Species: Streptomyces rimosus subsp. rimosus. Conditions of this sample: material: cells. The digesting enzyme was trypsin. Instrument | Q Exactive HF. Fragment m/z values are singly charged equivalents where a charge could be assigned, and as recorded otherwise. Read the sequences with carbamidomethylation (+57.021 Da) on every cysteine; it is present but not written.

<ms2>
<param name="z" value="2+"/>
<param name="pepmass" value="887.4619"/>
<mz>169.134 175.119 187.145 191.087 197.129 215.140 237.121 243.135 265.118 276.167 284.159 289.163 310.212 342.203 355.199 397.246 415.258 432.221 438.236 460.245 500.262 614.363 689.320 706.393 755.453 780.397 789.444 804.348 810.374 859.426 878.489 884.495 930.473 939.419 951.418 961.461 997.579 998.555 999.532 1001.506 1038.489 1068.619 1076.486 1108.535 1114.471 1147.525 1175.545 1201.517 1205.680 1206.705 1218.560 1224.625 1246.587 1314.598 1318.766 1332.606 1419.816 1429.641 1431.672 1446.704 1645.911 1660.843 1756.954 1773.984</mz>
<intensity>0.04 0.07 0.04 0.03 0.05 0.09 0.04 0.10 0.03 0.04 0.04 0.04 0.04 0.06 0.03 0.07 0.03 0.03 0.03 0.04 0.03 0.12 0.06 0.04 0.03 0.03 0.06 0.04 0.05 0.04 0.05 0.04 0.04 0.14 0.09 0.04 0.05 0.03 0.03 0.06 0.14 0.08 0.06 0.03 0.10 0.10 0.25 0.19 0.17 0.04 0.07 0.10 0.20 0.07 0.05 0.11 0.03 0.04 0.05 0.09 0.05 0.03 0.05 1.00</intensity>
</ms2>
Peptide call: ITISIAHVEYQTENR - 99%
Mods: none; Explained intensity: 27%; Bonds covered: 11 of 14; Measured neutral mass: 1772.909 Da; Residues whose order the peaks leave open: Y10-E13
What each peak is:
- 175.119: y(1)
- 187.145: a(2)
- 197.129: b(2)-H2O
- 215.140: b(2)
- 289.163: y(2)
- 310.212: b(3)-H2O
- 397.246: b(4)-H2O
- 415.258: b(4)
- 780.397: y(13)++
- 810.374: y(6)
- 939.419: y(7)
- 1038.489: y(8)
- 1175.545: y(9)
- 1246.587: y(10)
- 1446.704: y(12)
- 1660.843: y(14)